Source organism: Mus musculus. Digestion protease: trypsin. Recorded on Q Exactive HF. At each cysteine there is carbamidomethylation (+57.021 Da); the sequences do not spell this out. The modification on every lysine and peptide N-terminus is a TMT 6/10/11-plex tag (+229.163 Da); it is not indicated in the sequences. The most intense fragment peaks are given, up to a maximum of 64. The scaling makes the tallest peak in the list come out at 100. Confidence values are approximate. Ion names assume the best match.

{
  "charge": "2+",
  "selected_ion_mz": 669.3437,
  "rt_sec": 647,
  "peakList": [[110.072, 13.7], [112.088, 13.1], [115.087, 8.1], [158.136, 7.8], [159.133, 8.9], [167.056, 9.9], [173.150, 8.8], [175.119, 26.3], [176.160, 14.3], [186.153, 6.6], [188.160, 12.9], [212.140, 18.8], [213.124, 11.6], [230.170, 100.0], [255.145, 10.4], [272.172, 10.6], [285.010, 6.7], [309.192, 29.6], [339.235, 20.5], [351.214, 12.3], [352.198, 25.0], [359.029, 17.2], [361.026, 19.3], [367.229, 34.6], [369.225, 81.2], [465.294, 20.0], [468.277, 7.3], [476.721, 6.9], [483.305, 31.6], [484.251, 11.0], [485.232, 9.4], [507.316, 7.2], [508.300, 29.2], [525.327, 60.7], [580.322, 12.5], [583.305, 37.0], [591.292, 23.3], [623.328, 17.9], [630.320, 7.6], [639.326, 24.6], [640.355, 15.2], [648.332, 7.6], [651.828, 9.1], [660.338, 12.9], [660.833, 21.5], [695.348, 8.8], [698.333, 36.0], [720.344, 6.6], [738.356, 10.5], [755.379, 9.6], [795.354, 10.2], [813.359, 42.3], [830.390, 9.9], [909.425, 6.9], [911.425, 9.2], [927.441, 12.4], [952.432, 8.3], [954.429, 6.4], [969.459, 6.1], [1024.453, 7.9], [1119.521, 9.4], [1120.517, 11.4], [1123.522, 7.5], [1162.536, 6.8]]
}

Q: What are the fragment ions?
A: 175.12 (y1) | 272.17 (y2) | 369.23 (y3) | 525.33 (y4) | 640.36 (y5) | 755.38 (y6) | 367.23 (b1) | 468.28 (b2) | 583.31 (b3) | 698.33 (b4) | 813.36 (b5) | 969.46 (b6) | 485.23 (b6++) | 255.15 (y2-NH3) | 351.21 (y3-H2O) | 352.20 (y3-NH3) | 507.32 (y4-H2O) | 508.30 (y4-NH3) | 623.33 (y5-NH3) | 738.36 (y6-NH3) | 954.43 (y8-NH3) | 795.35 (b5-H2O) | 952.43 (b6-NH3) | 476.72 (b6-NH3++) | 339.24 (a1) | 660.34 (prec-H2O++) | 660.83 (prec-NH3++) | 110.07 (imm H) | 112.09 (imm R-NH3) | 230.17 (intact tag)

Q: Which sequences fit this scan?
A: HTDDDRPPR 99%

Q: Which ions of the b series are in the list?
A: b1, b2, b3, b4, b5 and b6.

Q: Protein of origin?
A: Eukaryotic translation initiation factor 3 subunit A (Eif3a, P23116), residues 1011 to 1019.

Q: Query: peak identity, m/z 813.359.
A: Assignment for m/z 813.359: b5, i.e. the first 5 residues (HTDDD), charge 1+.